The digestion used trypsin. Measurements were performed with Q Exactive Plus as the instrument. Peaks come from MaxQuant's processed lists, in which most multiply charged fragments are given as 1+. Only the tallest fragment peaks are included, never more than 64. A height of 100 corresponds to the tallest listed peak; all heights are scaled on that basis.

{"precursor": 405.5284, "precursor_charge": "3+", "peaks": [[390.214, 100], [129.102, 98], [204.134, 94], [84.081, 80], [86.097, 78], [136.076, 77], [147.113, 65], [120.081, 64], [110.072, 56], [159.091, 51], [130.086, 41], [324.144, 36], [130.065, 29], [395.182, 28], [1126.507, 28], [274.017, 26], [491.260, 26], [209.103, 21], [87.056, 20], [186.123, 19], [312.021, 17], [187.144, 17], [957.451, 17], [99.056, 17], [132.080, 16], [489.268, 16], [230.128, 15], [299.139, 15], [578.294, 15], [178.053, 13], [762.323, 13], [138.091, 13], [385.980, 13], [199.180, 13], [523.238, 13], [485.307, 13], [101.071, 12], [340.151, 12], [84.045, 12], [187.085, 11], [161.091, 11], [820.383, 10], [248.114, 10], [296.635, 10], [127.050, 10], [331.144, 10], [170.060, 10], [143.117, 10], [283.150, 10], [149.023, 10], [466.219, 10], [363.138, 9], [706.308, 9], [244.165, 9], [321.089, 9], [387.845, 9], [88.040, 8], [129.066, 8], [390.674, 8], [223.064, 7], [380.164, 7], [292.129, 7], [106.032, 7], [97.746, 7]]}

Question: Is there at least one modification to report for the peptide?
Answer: None.

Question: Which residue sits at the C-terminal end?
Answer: K, that is, lysine.

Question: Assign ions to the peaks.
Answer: 147.113 y1+, 204.134 y2+, 390.214 y3+, 491.260 y4+, 578.294 y5+, 957.451 y9+, 395.182 b3+, 466.219 b4+, 523.238 b5+, 129.102 y1-H2O+, 130.086 y1-NH3+, 186.123 y2-H2O+, 1126.507 y10-NH3+, 706.308 b7-H2O+, 230.128 a2+, 380.164 int(HAGN), 84.081 immonium K-NH3, 87.056 immonium N, 110.072 immonium H, 159.091 immonium W

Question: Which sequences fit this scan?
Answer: AWHAGNSTWGK, 99%

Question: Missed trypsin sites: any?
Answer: Zero.

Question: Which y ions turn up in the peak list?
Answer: y1, y2, y3, y4, y5 and y9.